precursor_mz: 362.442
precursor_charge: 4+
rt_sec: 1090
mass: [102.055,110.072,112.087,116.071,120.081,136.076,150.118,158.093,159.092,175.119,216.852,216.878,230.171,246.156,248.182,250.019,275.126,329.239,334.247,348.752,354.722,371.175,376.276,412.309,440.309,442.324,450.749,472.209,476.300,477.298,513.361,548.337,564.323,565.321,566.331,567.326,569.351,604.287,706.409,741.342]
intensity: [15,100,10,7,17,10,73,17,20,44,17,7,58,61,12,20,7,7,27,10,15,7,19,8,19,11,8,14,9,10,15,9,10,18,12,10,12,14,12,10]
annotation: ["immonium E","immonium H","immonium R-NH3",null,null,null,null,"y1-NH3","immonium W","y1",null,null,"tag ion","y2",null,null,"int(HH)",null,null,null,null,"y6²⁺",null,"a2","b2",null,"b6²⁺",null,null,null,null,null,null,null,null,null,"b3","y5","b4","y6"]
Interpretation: [TMT6plex]-PLEHHGWDAR (confident)
Modifications: a TMT 6/10/11-plex tag on the N-terminus
Molecular formula: C62[13C]4H96N19[15N]O17
Explained intensity: 54%
Backbone bonds with an ion: 7 of 9
Organism: Rattus norvegicus

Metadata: Sample organism: Rattus norvegicus. Digestion of the proteins employed trypsin. Spectra were recorded on Q Exactive HF using HCD fragmentation.